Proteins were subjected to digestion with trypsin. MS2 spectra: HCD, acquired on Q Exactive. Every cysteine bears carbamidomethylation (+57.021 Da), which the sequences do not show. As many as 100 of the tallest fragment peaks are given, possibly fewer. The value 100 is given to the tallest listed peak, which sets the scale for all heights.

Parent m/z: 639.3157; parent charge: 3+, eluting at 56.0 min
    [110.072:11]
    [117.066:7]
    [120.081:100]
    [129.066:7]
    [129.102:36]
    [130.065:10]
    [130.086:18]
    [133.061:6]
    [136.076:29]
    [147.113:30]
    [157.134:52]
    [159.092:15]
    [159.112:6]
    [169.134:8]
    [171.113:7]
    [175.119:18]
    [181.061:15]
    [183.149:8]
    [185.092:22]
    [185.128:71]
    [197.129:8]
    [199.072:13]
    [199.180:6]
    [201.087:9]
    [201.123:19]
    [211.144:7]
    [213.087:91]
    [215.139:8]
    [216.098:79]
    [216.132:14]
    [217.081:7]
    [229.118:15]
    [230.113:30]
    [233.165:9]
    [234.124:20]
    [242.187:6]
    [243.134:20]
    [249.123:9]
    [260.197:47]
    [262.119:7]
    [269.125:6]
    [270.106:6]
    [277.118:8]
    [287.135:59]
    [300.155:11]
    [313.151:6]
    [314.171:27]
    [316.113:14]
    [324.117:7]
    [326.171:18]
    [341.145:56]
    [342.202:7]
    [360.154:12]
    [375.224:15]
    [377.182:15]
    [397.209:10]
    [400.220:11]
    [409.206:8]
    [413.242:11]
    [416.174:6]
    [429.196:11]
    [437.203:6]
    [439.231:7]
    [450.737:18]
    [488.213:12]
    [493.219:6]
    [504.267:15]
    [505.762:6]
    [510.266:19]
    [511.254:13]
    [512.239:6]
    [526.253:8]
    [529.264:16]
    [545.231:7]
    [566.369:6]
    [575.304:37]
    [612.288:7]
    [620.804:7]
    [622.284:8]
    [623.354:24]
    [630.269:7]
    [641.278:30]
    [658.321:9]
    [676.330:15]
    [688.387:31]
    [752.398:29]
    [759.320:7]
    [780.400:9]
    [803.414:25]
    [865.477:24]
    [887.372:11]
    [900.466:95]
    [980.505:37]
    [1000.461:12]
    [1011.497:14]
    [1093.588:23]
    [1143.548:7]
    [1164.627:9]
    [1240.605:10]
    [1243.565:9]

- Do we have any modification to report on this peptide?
  No reportable modification.

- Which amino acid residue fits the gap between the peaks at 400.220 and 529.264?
  The match is glutamate (E): gap 129.044, residue mass 129.043.

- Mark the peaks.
  y1 (147.113); y2 (260.197); y3 (375.224); y4 (504.267); y5 (575.304); y6 (688.387); y7 (803.414); y8 (900.466); y8(2+) (450.737); y10 (1143.548); y11 (1240.605); y11(2+) (620.804); b2 (216.098); b3 (287.135); b4 (400.220); b5 (529.264); b6 (676.330); y1-H2O (129.102); y1-NH3 (130.086); y2-H2O (242.187); y9-NH3 (1011.497); y9-H2O(2+) (505.762); y11-NH3(2+) (612.288); b2-NH3 (199.072); b3-H2O (269.125); b3-NH3 (270.106); b5-H2O (511.254); b5-NH3 (512.239); b6-H2O (658.321); int(DIA) (300.155); int(ALE) (314.171); int(AED) (316.113); int(PDI) (326.171); int(PDQ) (341.145); int(FPD) (360.154); int(PDIA) (397.209); int(DIAE) (429.196); int(FPDQ) (488.213); int(PDIAE) (526.253); int(PDIAED) (641.278); F immonium (120.081)

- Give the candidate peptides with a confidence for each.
  SQALEFPDQPDIAEDLK
How sure: very strong
Other contenders: none in contention

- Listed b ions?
  b2, b3, b4, b5 and b6.